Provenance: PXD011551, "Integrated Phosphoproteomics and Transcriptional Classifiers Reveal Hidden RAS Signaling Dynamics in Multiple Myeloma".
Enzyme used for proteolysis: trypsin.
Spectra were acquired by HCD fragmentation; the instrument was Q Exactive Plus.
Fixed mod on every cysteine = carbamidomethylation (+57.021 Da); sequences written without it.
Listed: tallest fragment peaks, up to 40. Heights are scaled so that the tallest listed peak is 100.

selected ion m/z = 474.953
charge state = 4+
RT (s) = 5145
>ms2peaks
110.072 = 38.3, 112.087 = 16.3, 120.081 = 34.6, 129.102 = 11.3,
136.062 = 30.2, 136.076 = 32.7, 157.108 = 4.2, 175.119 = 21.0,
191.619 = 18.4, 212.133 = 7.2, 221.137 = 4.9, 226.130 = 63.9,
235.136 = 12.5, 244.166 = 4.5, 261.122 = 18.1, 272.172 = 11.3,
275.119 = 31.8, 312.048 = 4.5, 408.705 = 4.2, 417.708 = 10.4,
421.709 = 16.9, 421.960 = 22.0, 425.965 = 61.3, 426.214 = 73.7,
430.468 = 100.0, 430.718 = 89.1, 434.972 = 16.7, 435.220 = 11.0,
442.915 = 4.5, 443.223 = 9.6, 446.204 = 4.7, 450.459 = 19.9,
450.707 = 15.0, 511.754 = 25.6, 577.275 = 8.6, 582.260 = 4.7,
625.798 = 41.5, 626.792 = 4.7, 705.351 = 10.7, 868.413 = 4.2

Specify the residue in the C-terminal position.
It is arginine (R).

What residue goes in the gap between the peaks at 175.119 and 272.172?
The peaks are 97.053 apart, matching proline (P) with residue mass 97.053.

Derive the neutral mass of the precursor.
Subtract 1.00728 from the m/z and multiply the result by 4: 1895.783 Da.

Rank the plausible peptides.
RS[Phospho]RS[Phospho]PMHYMYRPR
Match confidence: 99%

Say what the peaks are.
imm(H) = 110.07 | imm(R-17) = 112.09 | imm(Y) = 136.08 | y(1)-18 = 157.11 | y(1) = 175.12 | b(3)-98(2+) = 191.62 | b(2)-98 = 226.13 | y(2) = 272.17 | b(4)-98(2+) = 275.12 | y(6)(2+) = 443.22 | prec-98(4+) = 450.46 | prec-98(4+) isotope = 450.71 | y(7)(2+) = 511.75 | y(8)(2+) = 577.28 | y(9)(2+) = 625.80 | y(5)-17 = 705.35 | y(6)-17 = 868.41